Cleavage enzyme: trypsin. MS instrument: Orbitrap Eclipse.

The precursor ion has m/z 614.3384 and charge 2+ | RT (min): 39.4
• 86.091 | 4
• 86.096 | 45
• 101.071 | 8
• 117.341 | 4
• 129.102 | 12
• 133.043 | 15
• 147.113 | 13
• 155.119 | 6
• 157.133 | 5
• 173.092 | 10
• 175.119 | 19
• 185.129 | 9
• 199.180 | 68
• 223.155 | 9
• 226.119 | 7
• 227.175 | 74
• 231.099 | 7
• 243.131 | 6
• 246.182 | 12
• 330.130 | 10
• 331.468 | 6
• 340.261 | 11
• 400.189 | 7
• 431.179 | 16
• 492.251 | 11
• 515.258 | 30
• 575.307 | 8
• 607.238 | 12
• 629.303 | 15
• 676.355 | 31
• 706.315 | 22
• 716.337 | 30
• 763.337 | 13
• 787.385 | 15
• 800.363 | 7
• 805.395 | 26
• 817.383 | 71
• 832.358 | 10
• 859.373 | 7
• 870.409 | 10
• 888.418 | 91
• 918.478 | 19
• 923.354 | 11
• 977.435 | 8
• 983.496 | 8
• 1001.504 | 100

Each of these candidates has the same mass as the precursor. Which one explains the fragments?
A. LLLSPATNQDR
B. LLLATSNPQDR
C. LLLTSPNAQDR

Best fit: B

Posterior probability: 0.99
Ion assignments: 86.096: immonium L/I, 101.071: immonium Q, 157.133: LA-CO internal, 173.092: AT internal, 175.119: y1, 185.129: LA internal, 199.180: a2, 226.119: PQ internal, 227.175: b2, 340.261: b3, 492.251: y9-H2O++, 515.258: y4, 629.303: y5, 716.337: y6, 800.363: y7-NH3, 817.383: y7, 870.409: y8-H2O, 888.418: y8, 983.496: y9-H2O, 1001.504: y9